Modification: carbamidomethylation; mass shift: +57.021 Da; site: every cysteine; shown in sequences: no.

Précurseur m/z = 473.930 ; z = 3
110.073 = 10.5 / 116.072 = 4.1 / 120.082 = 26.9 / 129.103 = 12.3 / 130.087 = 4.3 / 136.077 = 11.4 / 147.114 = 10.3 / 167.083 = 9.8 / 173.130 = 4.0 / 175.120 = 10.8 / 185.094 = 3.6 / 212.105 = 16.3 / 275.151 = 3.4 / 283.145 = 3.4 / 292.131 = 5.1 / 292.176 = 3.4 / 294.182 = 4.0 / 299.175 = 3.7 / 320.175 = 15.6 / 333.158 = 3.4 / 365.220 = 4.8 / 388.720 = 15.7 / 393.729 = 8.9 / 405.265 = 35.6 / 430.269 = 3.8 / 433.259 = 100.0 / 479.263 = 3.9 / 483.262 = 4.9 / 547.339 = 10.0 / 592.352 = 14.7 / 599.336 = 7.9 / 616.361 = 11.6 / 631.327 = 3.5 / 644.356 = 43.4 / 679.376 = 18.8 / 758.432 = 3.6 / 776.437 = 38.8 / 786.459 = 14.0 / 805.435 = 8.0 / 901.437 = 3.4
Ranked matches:
  RYLPNPSLNAFK [90%]
Mods: none; Explained intensity: 81%; Cleavages seen: 9 of 11; Source protein: Cytochrome P450 1A1 (CYP1A1, P04798); Location: 241-252; Protein's organism: Homo sapiens; Precursor neutral mass: 1418.768 Da
Fragment matches: 120.082 is Imm-F; 129.103 is y(1)-H2O; 130.087 is y(1)-NH3; 136.077 is Imm-Y; 147.114 is y(1); 167.083 is int(PS-H2O); 185.094 is int(PS); 212.105 is int(PN); 292.176 is a(2); 294.182 is y(2); 299.175 is int(LNA); 320.175 is b(2); 333.158 is int(NAF); 365.220 is y(3); 388.720 is y(7)++; 405.265 is a(3); 433.259 is b(3); 479.263 is y(4); 483.262 is int(PSLNA); 592.352 is y(5); 616.361 is a(5); 644.356 is b(5); 679.376 is y(6); 758.432 is y(7)-H2O; 776.437 is y(7)

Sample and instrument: Organism(s): Homo sapiens. Dissociation method: HCD.